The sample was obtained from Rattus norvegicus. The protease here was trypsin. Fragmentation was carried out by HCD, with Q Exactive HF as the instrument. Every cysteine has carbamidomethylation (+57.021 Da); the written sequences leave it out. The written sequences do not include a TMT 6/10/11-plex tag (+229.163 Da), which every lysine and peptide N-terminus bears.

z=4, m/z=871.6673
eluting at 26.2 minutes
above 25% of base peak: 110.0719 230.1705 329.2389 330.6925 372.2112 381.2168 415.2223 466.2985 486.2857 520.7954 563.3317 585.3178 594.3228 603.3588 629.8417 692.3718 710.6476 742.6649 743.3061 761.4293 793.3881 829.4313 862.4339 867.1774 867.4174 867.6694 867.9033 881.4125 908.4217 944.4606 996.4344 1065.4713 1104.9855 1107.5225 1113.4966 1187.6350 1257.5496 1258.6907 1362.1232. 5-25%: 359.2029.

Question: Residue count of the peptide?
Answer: Peptide length = 29 residues.

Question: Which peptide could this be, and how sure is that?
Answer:
1. VHHGTPLSEAPHDDAHGNFQYDHEAFLGR, 0.99

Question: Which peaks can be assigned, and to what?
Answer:
Imm-H	110.0719
tag ion	230.1705
b1	329.2389
b4^2	330.6925
b5-H2O^2	372.2112
b5^2	381.2168
y7^2	415.2223
b2	466.2985
b7^2	486.2857
b8-H2O^2	520.7954
y5	563.3317
b9-H2O^2	585.3178
b9^2	594.3228
b3	603.3588
b10^2	629.8417
y6	692.3718
y19^3	742.6649
b5	761.4293
y7	829.4313
prec-H2O^4	867.1774
prec-NH3^4	867.4174
prec-NH3^4 iso1	867.6694
y15^2	881.4125
y24^3	908.4217
y8	944.4606
y17^2	996.4344
y19-NH3^2	1104.9855
y9	1107.5225
y19^2	1113.4966
b9	1187.6350
b10	1258.6907
y24^2	1362.1232

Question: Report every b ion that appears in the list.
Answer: b1, b2, b3, b4, b5, b7, b9 and b10.

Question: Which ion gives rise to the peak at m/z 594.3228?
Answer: The ion at m/z 594.3228 is b9^2, corresponding to the first 9 residues (VHHGTPLSE), charge 2+.

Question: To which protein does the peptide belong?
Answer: Reticulocalbin-3 (Rcn3, I6L9G5), residues 34 to 62 (other genes whose proteins hold it: 1).

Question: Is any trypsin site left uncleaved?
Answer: None present.